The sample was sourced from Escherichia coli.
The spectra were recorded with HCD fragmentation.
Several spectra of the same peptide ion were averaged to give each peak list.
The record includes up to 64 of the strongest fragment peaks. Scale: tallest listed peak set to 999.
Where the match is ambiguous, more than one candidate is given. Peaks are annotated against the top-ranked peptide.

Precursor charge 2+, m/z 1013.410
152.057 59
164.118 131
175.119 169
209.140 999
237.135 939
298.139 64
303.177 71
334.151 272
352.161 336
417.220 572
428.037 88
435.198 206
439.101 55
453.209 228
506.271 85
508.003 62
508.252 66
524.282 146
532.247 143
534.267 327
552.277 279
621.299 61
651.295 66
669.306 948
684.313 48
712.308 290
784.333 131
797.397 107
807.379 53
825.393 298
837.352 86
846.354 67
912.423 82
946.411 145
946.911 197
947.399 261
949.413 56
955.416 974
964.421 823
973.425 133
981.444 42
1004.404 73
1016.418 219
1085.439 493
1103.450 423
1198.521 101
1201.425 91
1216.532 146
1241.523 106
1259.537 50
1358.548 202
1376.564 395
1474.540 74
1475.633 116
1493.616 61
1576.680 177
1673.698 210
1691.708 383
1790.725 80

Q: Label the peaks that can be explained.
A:
- y1 +R, 175.119
- y2 +Q, 303.177
- y3 +N, 417.220
- y4 +D, 532.247
- y5 +H, 669.306
- y6 +D, 784.333
- y7 +Y, 947.399
- y9 +SS[+79.9663], 1201.425
- y11 +C[+57.0215]I, 1474.540
- b2 +HV, 237.135
- b3 +D, 352.161
- b4 +T, 453.209
- b5 +V, 552.277
- b6 +C[+57.0215], 712.308
- b7 +I, 825.393
- b8 +S, 912.423
- y5-H2O, 651.295
- y8-H3PO4, 1016.418
- y9-H3PO4, 1103.450
- y10-H3PO4, 1216.532
- y11-H3PO4, 1376.564
- y12-H3PO4, 1475.633
- y13-H3PO4, 1576.680
- y14-H3PO4, 1691.708
- y14-H3PO4²⁺, 846.354
- b3-H2O, 334.151
- b4-H2O, 435.198
- b5-H2O, 534.267
- b7-H2O, 807.379
- b9-H3PO4, 981.444
- b11-H3PO4, 1259.537
- a2, 209.140
- a5, 524.282
- a6, 684.313
- a7, 797.397
- precursor-H3PO4²⁺, 964.421
- precursor-H2O²⁺, 1004.404

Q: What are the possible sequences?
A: HVDTVC[+57.0215]ISS[+79.9663]YDHDNQR, 0.99

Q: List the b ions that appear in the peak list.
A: b2, b3, b4, b5, b6, b7 and b8.

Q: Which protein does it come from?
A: Xanthine-guanine phosphoribosyltransferase (gpt, P0A9M5), residues 54 to 69.

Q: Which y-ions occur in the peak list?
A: y1, y2, y3, y4, y5, y6, y7, y9 and y11.